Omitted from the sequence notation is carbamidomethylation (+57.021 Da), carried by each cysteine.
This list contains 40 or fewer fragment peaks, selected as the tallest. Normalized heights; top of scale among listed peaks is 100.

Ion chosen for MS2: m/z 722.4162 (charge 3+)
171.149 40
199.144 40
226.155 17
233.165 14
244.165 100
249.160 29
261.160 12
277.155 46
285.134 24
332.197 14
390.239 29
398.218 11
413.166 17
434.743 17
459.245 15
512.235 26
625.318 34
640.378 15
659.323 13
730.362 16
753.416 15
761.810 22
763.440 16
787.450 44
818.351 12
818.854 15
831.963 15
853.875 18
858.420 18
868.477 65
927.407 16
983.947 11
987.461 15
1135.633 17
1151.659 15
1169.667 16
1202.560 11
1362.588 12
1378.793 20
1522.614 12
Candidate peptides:
1. LYLIHFPVSVKPGEEVIPK 90%
Monoisotopic mass: 2164.2296 Da
Intensity explained: 62%
Bond coverage: 8 of 18
Observed mass: 2164.227 Da
Stretches of unproven order: L1-Y2, P7-V10, P12-I17, P18-K19
Peak assignments:
226.155 y2-H2O
244.165 y2
249.160 a2
277.155 b2
285.134 HF internal
390.239 b3
398.218 IHF internal
413.166 PGEE internal
434.743 y8^2
512.235 PGEEV internal
625.318 PGEEVI internal
640.378 b5
753.416 y7-H2O
763.440 y14^2
787.450 b6
831.963 y15^2
868.477 y8
1151.659 b10-H2O
1169.667 b10
1378.793 y13

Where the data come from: Species: Homo sapiens. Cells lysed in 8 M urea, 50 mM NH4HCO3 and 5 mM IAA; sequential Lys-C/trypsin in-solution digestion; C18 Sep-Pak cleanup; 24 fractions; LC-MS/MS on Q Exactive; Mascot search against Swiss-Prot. Conditions of this sample: run type: fraction series; strain: MHCC97H; material: cells; health: hepatocellular carcinoma; method: Q Exactive, data-dependent LC-MS/MS; fraction: fraction 16. Fragmentation by HCD.